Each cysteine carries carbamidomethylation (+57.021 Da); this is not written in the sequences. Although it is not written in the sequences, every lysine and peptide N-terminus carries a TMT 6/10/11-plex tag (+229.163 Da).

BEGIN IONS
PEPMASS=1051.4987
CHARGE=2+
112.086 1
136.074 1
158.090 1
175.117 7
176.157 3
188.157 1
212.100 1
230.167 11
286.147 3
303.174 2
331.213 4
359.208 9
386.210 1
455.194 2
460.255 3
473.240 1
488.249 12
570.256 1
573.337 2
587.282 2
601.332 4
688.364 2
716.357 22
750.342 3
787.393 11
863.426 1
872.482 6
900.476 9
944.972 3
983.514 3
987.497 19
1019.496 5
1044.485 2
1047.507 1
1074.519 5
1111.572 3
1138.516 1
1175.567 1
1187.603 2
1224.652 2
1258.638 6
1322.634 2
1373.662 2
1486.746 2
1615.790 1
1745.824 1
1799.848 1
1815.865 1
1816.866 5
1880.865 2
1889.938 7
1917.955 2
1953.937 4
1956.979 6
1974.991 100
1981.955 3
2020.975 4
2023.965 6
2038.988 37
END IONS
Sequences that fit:
1. EELDAIM(+15.99)QIYNSM(+15.99)QR [high, 99%]
Monoisotopic mass: 2101.0023 Da
Error: -9.2 ppm
Explained intensity: 38%
Source protein: Fibrillar collagen NC1 domain-containing protein (NEMVEDRAFT_v1g240903, A7RV65)
Organism: Nematostella vectensis
Precursor neutral mass: 2100.983 Da
Peaks accounted for:
  112.086 Imm-R-17
  136.074 Imm-Y
  158.090 y1-17
  175.117 y1
  230.167 intact tag
  286.147 y2-17
  303.174 y2
  331.213 a1
  359.208 b1
  386.210 y3-64
  460.255 a2
  473.240 y4-64
  488.249 b2
  573.337 a3
  587.282 y5-64
  601.332 b3
  688.364 a4
  716.357 b4
  750.342 y6-64
  787.393 b5
  863.426 y7-64
  872.482 a6
  900.476 b6
  983.514 b7-64
  1019.496 p-64^2
  1047.507 b7
  1111.572 b8-64
  1138.516 y9-64
  1175.567 b8
  1224.652 b9-64
  1322.634 y11-64

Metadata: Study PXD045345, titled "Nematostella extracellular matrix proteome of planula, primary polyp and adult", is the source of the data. Sample origin: Nematostella vectensis. Enzyme used for proteolysis: trypsin. Instrument = Q Exactive.